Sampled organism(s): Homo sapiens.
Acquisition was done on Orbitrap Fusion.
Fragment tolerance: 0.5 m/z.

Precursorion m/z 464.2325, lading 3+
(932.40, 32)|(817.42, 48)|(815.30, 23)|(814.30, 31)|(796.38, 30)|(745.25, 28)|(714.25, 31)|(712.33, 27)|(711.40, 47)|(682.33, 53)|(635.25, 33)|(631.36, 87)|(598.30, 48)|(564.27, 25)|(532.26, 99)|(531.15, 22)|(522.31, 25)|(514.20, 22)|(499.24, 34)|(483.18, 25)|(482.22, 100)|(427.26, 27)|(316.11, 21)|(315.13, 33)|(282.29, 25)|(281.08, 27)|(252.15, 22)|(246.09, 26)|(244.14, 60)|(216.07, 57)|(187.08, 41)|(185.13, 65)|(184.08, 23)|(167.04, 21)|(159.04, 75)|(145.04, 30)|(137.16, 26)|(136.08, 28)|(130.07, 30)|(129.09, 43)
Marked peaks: 252.15 y2 +PK(+8.01) | 532.26 y4 +NR(+10.01) | 631.36 y5 +V | 817.42 y6 +W | 932.40 y7 +D | 531.15 y8^2 +Q | 145.04 b2 +GS | 514.20 y4-H2O | 184.08 b3-H2O | 159.04 imm. W
Suggested sequence: GSGEQDWVNR(+10.01)PK(+8.01) - confident, 99%
PTMs: a heavy SILAC label on R10 and a heavy SILAC label on K12
Precursor mass error: +0.1 ppm
Share of listed intensity explained: 30%
Cleavages seen: 7 of 11
Source protein: Interferon regulatory factor 2-binding protein 2 (IRF2BP2, Q7Z5L9)
Location: 292-303